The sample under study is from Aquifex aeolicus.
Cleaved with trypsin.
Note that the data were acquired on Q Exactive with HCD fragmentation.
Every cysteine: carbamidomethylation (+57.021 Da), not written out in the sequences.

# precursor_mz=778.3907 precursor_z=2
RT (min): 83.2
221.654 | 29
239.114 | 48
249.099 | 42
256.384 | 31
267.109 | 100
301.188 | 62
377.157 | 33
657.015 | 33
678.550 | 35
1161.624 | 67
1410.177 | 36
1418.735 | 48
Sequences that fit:
- HEQGVDTFVEIGPK [probable]
Modified residues: none; Formula: C69H106N18O23; Calculated monoisotopic mass: 1554.7678 Da; Error: -0.6 ppm; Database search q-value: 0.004; Source protein: Malonyl CoA-acyl carrier protein transacylase (fabD, O67041); Protein's organism: Aquifex aeolicus; Observed mass: 1554.767 Da; Peptide ends: one end was not made by the enzyme; Order not fixed by the main ion series: G4-I11, G12-K14
Interpreted peaks: 301.188: y3, 1161.624: y11, 1418.735: y13, 267.109: b2, 249.099: b2-H2O, 377.157: b3-H2O, 239.114: a2